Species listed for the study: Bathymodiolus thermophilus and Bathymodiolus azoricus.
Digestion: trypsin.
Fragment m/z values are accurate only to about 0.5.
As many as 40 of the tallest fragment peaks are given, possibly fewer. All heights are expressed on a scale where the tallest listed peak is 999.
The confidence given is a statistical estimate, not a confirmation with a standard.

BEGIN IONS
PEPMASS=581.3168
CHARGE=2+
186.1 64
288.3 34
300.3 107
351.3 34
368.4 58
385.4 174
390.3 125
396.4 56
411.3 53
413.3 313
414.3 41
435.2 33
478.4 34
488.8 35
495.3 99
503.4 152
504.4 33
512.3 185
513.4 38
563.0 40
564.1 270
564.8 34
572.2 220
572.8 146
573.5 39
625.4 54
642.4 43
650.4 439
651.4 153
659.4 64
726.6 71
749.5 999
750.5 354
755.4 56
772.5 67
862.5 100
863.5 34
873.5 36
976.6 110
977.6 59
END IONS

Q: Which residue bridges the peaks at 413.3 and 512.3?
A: Spacing 99.0 -> valine (V), residue mass 99.1.

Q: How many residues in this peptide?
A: 10 residues in total.

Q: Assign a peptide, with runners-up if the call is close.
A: {"ANNIVFLQDK": "confident"}

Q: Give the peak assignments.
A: 186.1 is b2, 300.3 is b3, 385.4 is a4, 390.3 is y3, 396.4 is b4-17, 413.3 is b4, 414.3 is b4 13C, 488.8 is y8^2, 495.3 is b5-17, 503.4 is y4, 504.4 is y4 13C, 512.3 is b5, 513.4 is b5 13C, 572.2 is p-18^2, 642.4 is b6-17, 650.4 is y5, 651.4 is y5 13C, 659.4 is b6, 749.5 is y6, 750.5 is y6 13C, 755.4 is b7-17, 772.5 is b7, 862.5 is y7, 863.5 is y7 13C, 976.6 is y8, 977.6 is y8 13C